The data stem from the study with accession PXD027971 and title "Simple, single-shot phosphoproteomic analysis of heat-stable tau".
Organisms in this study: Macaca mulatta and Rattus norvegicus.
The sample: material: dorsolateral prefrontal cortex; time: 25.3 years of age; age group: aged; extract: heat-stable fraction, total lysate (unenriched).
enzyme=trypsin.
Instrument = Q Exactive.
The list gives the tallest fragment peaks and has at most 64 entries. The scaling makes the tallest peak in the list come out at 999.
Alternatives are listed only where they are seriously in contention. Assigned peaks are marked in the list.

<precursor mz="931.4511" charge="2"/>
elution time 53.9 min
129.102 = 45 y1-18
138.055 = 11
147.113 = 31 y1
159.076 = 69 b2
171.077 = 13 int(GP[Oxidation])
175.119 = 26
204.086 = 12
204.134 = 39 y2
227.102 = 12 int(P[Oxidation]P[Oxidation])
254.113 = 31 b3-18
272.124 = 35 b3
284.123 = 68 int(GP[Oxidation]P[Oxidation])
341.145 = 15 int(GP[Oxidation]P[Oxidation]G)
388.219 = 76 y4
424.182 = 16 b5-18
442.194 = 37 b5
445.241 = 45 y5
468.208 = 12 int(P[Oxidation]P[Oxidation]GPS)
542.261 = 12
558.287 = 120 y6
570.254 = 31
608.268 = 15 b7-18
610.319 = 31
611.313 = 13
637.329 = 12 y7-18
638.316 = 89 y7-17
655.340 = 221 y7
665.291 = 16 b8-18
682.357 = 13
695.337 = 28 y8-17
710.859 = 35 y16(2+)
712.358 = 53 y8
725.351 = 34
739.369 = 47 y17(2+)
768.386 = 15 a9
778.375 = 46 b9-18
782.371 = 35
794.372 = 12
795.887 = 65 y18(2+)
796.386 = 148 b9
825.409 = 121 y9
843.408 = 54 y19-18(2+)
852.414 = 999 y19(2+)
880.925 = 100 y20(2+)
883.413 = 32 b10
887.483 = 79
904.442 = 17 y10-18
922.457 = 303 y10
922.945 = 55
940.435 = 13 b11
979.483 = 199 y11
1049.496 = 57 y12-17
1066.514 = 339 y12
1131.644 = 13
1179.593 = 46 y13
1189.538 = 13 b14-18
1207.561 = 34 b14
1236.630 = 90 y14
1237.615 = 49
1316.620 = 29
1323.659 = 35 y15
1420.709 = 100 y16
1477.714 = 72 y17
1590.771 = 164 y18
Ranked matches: {"TGP[Oxidation]P[Oxidation]GPSGISGPP[Oxidation]GPP[Oxidation]GPSGK": 0.90}
Elemental formula: C79H124N22O30; Monoisotopic mass: 1860.8854 Da; Precursor error: +1.2 ppm; Backbone bonds with an ion: 19 of 20; Protein match: Collagen alpha-2(I) chain (COL1A2, H9Z2D1); Protein positions: 795-815